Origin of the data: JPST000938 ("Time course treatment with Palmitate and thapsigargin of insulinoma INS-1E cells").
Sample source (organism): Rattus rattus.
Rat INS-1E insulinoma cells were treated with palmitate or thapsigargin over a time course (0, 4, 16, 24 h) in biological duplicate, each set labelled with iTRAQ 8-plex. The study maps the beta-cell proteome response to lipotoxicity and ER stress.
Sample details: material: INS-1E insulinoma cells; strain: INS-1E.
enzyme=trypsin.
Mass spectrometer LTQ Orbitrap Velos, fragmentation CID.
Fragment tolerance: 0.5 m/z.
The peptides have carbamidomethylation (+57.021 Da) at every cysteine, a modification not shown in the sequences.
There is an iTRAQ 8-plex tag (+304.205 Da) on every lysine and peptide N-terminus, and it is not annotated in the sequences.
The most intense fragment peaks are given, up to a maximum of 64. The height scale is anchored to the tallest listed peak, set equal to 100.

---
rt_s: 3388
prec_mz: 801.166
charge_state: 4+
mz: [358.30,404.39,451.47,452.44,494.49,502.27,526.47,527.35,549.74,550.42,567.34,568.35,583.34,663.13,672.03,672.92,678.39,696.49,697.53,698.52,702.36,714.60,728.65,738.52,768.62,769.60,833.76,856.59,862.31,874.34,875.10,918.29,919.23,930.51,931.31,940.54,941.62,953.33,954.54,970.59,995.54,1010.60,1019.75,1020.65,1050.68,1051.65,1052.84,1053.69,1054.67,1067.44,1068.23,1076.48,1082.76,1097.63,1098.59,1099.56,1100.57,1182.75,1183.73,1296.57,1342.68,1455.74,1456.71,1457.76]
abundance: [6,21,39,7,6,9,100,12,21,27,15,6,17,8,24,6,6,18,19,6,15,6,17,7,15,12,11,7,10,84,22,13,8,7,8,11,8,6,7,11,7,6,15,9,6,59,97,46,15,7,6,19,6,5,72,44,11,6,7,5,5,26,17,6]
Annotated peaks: 404.39: b(1), 451.47: y(1), 452.44: y(1)+i, 526.47: y(7)^2, 550.42: y(2), 567.34: b(2), 568.35: b(2)+i, 672.03: b(8)^2, 697.53: y(3), 698.52: y(3)+i, 728.65: b(9)^2, 768.62: y(4), 833.76: b(11)^2, 856.59: b(4), 862.31: b(12)^2, 874.34: y(14)^2, 930.51: y(15)^2, 954.54: y(6), 970.59: b(5), 1010.60: b(15)-18^2, 1019.75: b(15)^2, 1051.65: y(7), 1052.84: y(17)^2, 1076.48: b(16)^2, 1098.59: b(6), 1099.56: b(6)+i, 1342.68: b(8), 1455.74: b(9), 1456.71: b(9)+i
Assignment: VYCENQPM[Oxidation]LPIGLSDIPGEAM[Oxidation]VK [0.99]
Elemental formula: C126[13C]14H229N33[15N]2O43S3; Matched intensity: 68%; Cleavages seen: 16 of 22; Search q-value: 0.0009; Residues whose order the peaks leave open: C3-E4, P7-M8, P10-I11, L13-D15, G18-E19